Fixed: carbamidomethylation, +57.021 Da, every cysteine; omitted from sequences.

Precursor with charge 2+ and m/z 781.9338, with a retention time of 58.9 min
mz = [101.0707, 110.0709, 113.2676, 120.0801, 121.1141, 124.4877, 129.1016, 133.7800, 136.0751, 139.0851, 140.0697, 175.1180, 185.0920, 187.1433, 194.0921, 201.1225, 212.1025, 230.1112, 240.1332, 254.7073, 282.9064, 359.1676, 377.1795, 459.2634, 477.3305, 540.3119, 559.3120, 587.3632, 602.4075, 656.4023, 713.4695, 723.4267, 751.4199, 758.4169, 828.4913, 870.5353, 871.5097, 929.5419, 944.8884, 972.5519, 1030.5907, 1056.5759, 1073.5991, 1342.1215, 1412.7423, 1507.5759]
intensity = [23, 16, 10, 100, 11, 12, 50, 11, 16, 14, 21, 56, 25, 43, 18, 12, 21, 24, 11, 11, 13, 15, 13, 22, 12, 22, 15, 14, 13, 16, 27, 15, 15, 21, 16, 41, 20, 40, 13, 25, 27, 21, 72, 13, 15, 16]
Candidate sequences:
  QTFLTTLQK(+43.01)GQVR, probability 55%
Observed mass: 1561.853 Da
Identified fragments:
175.12 y1
459.26 y4
758.42 y6
871.51 y7
972.55 y8
1073.60 y9
230.11 b2
377.18 b3
1056.58 y9-17
212.10 b2-18
359.17 b3-18
101.07 a1
120.08 imm. F

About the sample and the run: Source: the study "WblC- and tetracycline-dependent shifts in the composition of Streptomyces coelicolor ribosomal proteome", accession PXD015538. Material from Streptomyces coelicolor A3(2) was analysed. The study tests whether the antibiotic-responsive transcription factor WblC (WhiB7) changes the protein composition of ribosomes during tetracycline stress in Streptomyces coelicolor. 70S ribosome fractions from untreated wild type, tetracycline-treated wild type and tetracycline-treated ΔwblC cells were compared by label-free quantitative proteomics. YEME cultures treated with 0.25 µg/ml tetracycline for 2 h; 70S ribosomes purified by sucrose gradient, urea denatured, reduced, alkylated, trypsin digested, C18 cleaned; nanoLC C18 100 min gradient, Q Exactive HCD, label-free quantification in MaxQuant. Conditions of this sample: strain: A3(2); material: 70S ribosome fraction; genotype: wblC deletion mutant; treatment: tetracycline; dose: 0.25 µg/ml; time: 2 h. The digest was prepared with trypsin. Run on Q Exactive, fragmented with HCD.